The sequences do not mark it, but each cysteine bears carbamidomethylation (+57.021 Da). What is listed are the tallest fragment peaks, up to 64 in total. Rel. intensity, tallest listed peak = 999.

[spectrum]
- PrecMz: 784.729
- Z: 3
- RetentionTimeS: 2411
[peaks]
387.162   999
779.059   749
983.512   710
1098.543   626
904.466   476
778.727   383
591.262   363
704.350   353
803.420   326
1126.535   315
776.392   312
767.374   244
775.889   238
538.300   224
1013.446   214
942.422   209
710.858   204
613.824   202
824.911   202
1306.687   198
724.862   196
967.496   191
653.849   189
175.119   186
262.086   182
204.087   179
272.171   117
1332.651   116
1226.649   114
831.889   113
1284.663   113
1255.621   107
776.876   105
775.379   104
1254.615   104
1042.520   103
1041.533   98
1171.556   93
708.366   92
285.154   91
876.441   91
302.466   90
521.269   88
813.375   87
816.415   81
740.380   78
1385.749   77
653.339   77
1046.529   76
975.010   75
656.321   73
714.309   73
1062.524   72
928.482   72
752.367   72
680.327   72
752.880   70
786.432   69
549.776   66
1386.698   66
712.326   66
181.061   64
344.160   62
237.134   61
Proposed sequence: RDDPTEVEALKGHTVIGAACGR (prob. 0.99)
Modified residues: only the fixed ones
Molecular formula: C97H162N32O34S
Monoisotopic mass: 2351.1652 Da
Bonds covered: 13 of 21
Taxon: Nasonia vitripennis
Neutral mass: 2351.165 Da
Order not shown by the fragments: R1-D3, P4-E6, G17-G21
Fragment matches: 175.119 -> y1, 344.160 -> y7-NH3^2+, 387.162 -> b3, 521.269 -> y10^2+, 549.776 -> y11^2+, 591.262 -> y6, 613.824 -> y12^2+, 656.321 -> b12^2+, 704.350 -> y7, 714.309 -> b6, 724.862 -> b13^2+, 775.379 -> b14^2+, 778.727 -> parent-H2O^3+, 779.059 -> parent-NH3^3+, 803.420 -> y8, 813.375 -> b7, 816.415 -> b15-NH3^2+, 824.911 -> b15^2+, 904.466 -> y9, 942.422 -> b8, 975.010 -> y19-NH3^2+, 983.512 -> y19^2+, 1013.446 -> b9, 1041.533 -> y10, 1098.543 -> y11, 1126.535 -> b10, 1226.649 -> y12, 1254.615 -> b11, 1255.621 -> b11 isotope

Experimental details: Sample species: Nasonia vitripennis. Peptides were generated by digestion with trypsin. The peptides were measured on Q Exactive HF.